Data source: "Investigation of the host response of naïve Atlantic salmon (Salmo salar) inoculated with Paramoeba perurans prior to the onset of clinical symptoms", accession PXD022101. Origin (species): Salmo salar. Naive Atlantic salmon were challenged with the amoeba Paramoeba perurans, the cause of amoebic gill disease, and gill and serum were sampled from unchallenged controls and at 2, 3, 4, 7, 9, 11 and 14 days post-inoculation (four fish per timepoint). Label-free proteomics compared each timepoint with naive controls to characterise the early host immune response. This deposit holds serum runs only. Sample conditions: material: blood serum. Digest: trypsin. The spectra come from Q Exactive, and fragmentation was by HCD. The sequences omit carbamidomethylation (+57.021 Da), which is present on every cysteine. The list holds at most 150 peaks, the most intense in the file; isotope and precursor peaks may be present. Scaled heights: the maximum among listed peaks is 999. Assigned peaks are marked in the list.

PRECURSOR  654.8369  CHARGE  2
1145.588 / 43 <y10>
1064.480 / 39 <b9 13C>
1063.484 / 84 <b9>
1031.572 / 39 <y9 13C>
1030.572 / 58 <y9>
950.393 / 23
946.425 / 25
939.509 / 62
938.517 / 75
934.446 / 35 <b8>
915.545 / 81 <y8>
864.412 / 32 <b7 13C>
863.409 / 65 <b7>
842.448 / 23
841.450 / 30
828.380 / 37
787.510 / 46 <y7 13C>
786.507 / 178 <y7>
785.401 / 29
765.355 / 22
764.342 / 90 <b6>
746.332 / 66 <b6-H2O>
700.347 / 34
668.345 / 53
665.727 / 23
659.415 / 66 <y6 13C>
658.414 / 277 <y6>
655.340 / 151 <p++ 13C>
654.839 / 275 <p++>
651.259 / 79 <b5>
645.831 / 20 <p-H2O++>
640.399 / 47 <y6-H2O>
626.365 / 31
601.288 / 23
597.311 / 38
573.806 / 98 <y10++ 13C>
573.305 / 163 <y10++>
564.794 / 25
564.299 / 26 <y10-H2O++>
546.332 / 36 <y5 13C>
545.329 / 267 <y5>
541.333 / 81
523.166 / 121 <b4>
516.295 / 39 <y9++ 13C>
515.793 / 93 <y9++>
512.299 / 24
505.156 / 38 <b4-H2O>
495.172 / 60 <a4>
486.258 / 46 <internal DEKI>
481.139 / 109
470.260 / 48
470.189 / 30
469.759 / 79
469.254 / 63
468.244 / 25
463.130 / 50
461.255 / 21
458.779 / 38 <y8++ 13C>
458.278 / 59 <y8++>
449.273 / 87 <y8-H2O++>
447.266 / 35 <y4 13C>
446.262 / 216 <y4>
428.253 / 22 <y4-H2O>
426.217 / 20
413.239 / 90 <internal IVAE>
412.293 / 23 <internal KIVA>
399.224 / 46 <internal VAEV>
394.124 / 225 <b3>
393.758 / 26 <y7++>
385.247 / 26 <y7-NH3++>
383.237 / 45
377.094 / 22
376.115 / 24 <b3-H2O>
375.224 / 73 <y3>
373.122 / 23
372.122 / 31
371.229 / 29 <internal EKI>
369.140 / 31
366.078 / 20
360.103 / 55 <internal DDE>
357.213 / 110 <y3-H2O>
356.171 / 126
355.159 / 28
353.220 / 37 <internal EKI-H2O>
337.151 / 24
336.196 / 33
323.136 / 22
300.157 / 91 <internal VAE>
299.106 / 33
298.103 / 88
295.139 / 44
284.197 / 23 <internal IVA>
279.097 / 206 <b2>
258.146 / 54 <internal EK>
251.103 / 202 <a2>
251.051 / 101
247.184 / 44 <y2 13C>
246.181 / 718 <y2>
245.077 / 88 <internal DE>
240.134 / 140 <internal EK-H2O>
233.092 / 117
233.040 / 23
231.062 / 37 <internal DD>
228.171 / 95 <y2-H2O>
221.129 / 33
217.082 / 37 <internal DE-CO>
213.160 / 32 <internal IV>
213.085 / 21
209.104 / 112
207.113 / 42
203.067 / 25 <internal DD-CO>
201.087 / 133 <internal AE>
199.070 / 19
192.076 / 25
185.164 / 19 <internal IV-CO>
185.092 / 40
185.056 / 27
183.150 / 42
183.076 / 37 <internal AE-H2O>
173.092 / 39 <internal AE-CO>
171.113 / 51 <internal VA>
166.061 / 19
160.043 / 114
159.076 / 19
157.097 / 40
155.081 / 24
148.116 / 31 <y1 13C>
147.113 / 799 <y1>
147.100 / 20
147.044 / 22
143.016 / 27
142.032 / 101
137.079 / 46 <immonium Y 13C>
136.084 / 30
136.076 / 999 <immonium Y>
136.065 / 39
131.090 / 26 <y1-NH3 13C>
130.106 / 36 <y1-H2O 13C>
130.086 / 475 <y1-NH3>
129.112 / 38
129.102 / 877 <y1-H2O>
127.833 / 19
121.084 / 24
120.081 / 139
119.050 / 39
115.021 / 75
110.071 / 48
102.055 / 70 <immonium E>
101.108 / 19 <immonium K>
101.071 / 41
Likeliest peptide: YDDEKIVAEVK
Confidence: 0.99
Runners-up: none
Elemental formula: C58H93N13O21 | Calculated monoisotopic mass: 1307.6609 Da | Error: -1.3 ppm | Share of listed intensity explained: 75% | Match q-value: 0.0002 | Precursor neutral mass: 1307.659 Da